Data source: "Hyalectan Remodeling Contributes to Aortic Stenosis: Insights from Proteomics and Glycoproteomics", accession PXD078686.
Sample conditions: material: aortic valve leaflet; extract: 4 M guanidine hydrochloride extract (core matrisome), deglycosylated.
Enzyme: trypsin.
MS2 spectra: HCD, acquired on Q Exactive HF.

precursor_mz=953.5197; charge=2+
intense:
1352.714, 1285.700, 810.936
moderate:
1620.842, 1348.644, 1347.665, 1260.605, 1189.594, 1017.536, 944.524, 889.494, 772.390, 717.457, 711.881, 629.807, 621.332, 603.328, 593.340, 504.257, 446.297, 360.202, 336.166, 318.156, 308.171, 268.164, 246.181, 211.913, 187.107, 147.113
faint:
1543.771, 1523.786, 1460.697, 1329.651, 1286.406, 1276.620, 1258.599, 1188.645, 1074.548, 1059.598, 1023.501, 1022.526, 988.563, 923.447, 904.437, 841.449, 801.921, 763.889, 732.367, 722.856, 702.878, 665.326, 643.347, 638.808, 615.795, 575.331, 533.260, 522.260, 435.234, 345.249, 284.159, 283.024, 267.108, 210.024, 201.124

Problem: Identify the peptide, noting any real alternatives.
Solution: VSVPTHPEAVGDASLTVVK
How sure: very high, 99%

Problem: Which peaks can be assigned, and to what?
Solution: y1 147.113, y2 246.181, y3 345.249, y4 446.297, y7 717.457, y9 889.494, y10 988.563, y11 1059.598, y12 1188.645, y13 1285.700, y13^2+ 643.347, y14^2+ 711.881, y15 1523.786, y16 1620.842, y16^2+ 810.936, b2 187.107, b6 621.332, b10 1017.536, b11 1074.548, b12 1189.594, b13 1260.605, b14 1347.665, y14-H2O^2+ 702.878, y16-H2O^2+ 801.921, b3-H2O 268.164, b6-H2O 603.328, b14-H2O 1329.651, b14-H2O^2+ 665.326, b16-H2O 1543.771, b16-H2O^2+ 772.390, a6 593.340, precursor-H2O^2+ 944.524, internal SL 201.124, internal SVP 284.159, internal PTH-H2O 318.156, internal PTH 336.166, internal VPTH 435.234

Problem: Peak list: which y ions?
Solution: y1, y2, y3, y4, y7, y9, y10, y11, y12, y13, y14, y15 and y16.

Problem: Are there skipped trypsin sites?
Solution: None present.

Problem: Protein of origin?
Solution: Versican core protein (VCAN, P13611), residues 101 to 119.